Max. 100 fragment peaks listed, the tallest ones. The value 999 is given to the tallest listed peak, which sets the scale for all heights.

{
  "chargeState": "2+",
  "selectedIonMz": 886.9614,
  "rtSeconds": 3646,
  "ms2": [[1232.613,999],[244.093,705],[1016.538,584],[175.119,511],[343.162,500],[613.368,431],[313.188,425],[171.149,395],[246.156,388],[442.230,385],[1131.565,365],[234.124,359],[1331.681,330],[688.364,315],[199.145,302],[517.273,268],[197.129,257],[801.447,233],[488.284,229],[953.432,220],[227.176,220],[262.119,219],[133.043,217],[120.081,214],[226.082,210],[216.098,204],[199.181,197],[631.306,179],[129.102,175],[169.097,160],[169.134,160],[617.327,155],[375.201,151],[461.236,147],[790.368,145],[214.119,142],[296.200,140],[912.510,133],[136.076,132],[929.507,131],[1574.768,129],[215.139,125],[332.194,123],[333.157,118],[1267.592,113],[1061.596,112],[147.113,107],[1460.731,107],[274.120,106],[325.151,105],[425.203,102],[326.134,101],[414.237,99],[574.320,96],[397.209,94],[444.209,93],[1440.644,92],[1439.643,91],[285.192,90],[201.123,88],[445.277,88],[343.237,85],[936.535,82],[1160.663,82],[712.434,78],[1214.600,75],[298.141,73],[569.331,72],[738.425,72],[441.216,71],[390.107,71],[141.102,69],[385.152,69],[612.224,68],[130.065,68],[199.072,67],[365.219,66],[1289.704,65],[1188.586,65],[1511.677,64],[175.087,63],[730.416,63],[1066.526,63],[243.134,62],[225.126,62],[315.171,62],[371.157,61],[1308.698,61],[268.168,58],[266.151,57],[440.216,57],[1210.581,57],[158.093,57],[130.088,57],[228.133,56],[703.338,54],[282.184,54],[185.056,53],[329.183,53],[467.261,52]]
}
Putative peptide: VVNEVTDSQLAEIEAR
How sure: 0.90
Lower-ranked matches: none in contention
Chemical formula: C74H125N21O29; Calculated mass: 1771.8952 Da; Intensity explained: 55%; Cleavages seen: 14 of 15; Organism: Treponema denticola; Measured neutral mass: 1771.908 Da
Annotation:
mz,ion
175.119,y1
246.156,y2
375.201,y3
488.284,y4
617.327,y5
688.364,y6
801.447,y7
929.507,y8
1016.538,y9
1131.565,y10
1232.613,y11
1331.681,y12
1460.731,y13
1574.768,y14
199.145,b2
313.188,b3
442.230,b4
158.093,y1-NH3
1214.600,y11-H2O
425.203,b4-NH3
171.149,a2
285.192,a3
414.237,a4
201.123,internal VT
214.119,internal VN
215.139,internal EI-CO
216.098,internal SQ
225.126,internal EI-H2O
226.082,internal NE-H2O
243.134,internal EI
244.093,internal NE
325.151,internal VNE-H2O
329.183,internal SQL
343.162,internal VNE
444.209,internal NEVT

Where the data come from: Organism: Treponema denticola ATCC 35405. Experimental condition: strain: ATCC 35405. Peptides were generated by digestion with trypsin. MS instrument: Q Exactive | fragmentation: HCD.